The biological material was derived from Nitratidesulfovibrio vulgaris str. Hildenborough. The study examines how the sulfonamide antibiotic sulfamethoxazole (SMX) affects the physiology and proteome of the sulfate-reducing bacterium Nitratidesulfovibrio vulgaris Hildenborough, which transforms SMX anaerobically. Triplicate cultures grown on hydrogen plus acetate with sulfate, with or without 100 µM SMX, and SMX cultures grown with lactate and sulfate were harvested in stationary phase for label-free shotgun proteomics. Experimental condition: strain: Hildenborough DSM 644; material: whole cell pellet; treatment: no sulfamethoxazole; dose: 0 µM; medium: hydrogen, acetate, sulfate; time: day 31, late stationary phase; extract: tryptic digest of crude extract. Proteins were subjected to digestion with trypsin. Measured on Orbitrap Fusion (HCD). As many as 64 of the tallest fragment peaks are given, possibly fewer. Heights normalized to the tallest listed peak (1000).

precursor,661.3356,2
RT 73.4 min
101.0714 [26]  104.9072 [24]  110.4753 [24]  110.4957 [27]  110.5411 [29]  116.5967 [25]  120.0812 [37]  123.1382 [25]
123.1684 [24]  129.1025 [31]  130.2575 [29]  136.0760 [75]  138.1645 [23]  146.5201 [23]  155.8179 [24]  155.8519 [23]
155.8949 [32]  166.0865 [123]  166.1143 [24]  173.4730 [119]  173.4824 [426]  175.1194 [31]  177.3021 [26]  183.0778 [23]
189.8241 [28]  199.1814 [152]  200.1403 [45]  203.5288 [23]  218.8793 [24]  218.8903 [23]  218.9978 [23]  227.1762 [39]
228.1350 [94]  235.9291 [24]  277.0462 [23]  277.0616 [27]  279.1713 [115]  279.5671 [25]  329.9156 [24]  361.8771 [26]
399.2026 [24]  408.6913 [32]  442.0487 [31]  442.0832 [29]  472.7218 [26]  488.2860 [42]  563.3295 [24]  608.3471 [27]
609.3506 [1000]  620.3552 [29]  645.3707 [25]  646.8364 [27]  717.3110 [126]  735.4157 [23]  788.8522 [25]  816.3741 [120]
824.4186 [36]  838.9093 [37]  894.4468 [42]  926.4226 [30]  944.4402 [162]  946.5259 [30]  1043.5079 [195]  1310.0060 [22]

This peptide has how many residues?
Its length is 11 residues.

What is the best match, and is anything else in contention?
DKESEQVQVLF, 99%

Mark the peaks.
101.0714 = imm(Q), 120.0812 = imm(F), 166.0865 = y1+, 279.1713 = y2+, 408.6913 = b7++, 472.7218 = b8++, 488.2860 = y4-H2O+, 717.3110 = b6+, 816.3741 = b7+, 926.4226 = b8-H2O+, 944.4402 = b8+, 1043.5079 = b9+

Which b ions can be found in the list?
b6, b7, b8 and b9.

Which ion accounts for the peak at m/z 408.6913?
You are looking at b7++ at m/z 408.6913, which corresponds to the first 7 residues (DKESEQV), charge 2+.